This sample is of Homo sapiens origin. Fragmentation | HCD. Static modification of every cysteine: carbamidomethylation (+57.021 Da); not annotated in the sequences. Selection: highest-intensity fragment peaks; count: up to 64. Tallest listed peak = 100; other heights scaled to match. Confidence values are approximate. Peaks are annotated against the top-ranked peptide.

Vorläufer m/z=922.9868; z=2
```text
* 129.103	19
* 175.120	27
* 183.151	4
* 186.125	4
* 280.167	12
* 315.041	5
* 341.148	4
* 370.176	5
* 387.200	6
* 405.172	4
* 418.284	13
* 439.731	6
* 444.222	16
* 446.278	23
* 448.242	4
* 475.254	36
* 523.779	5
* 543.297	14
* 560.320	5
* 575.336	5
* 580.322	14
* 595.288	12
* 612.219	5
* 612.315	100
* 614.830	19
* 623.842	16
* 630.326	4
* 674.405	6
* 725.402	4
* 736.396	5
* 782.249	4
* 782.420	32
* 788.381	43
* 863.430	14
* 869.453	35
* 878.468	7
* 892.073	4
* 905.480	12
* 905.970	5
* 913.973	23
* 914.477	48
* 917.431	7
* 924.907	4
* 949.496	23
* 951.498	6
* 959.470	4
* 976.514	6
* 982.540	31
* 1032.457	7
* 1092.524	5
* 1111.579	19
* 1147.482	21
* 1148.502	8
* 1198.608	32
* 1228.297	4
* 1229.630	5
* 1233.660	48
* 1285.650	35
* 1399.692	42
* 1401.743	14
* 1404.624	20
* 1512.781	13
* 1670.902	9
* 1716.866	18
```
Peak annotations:
175.120  y1 +R
387.200  y3 +PD
444.222  y4 +G
612.315  y6 +PA
725.402  y7 +L
782.420  y8 +G
869.453  y9 +S
982.540  y10 +L
1111.579  y11 +E
1198.608  y12 +S
1285.650  y13 +S
1399.692  y14 +N
1512.781  y15 +L
1716.866  y17 +GF
186.125  b2 +KG
446.278  b4 +FL
560.320  b5 +N
863.430  b8 +SSE
976.514  b9 +L
1233.660  b12 +SGL
1401.743  b14 +PA
370.176  y3-NH3
595.288  y6-NH3
543.297  b5-NH3
630.326  b6-NH3
418.284  a4
913.973  prec-H2O++
914.477  prec-NH3++
341.148  internal AGPD
Hits:
1. KGFLNSSELSGLPAGPDR [firm, 99%]
Modified residues: none; Elemental formula: C80H129N23O27; Error: +8.8 ppm; Backbone bonds with an ion: 15 of 17; From protein: Elongation factor Ts, mitochondrial (TSFM, P43897); Position in protein: 161-178; Neutral mass: 1843.959 Da; Order taken from the database: P13-A14, P16-D17